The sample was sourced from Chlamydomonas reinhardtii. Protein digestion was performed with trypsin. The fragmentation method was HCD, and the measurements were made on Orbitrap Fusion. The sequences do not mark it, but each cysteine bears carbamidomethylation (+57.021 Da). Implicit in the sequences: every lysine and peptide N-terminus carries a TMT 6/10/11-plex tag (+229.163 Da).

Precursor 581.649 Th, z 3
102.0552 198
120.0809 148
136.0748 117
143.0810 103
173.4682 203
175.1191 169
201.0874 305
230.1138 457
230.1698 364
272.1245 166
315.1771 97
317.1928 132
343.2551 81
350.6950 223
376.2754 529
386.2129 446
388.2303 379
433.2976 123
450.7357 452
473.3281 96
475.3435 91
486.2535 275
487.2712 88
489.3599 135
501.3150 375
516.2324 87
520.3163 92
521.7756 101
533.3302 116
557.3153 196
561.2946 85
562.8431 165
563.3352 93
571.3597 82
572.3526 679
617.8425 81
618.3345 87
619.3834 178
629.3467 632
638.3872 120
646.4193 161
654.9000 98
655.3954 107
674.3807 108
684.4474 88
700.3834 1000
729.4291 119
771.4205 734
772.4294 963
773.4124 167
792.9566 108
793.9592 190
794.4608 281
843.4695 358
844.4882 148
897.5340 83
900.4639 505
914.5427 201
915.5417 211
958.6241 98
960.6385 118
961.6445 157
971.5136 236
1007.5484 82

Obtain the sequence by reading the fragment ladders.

Given a precursor m/z of 581.649 and a charge of 3+, the neutral mass equals 1741.925 Da.

y series, C-terminal residue first, counted from water plus a proton (19.018):
y1 175.1191: +156.1013 = R
y3 317.1928: +142.0737 = perhaps A + A
y4 388.2303: +71.0375 = A
y5 501.3150: +113.0847 = L/I
y6 572.3526: +71.0376 = A
y8 772.4294: +200.0768 = a gap that may be A + E (this step gives no order)
y9 843.4695: +71.0401 = A
From the last y ion to the intact peptide (MH+): 899.46 = residues not identified by this step

The b-ion series, read from the N-terminus, with a start of 1.007 (one proton):
b2 487.2712: +486.2639 = a gap that may be A + W, or C(+57.02) + P, or E + Q, after taking off the terminal +229.16 (this step gives no order)
b4 629.3467: +142.0755 = perhaps A + A
b5 700.3834: +71.0367 = A
b6 771.4205: +71.0371 = A
b7 900.4639: +129.0434 = E

Combined: {486.2639}{142.0755}AAEA{200.0768}ALA{142.0737}R. These steps give only the mass of each gap. Mass does not tell L from I, so L stands for either.

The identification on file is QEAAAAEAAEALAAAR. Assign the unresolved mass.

486.2639 Da is [TMT6plex]-QE, whose residues add up to 486.264.
142.0755 Da is AA, whose residues add up to 142.074.
200.0768 Da is AE, whose residues add up to 200.080.
142.0737 Da is AA, whose residues add up to 142.074.
The whole peptide comes to 1741.916 Da, against 1741.925 measured.

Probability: 99%
Peak assignments: 102.0552 (immonium E), 143.0810 (int AA), 175.1191 (y1), 201.0874 (int EA), 230.1698 (tag ion), 272.1245 (int EAA), 317.1928 (y3), 388.2303 (y4), 487.2712 (b2), 501.3150 (y5), 572.3526 (y6), 629.3467 (b4), 700.3834 (b5), 771.4205 (b6), 772.4294 (y8), 843.4695 (y9), 900.4639 (b7)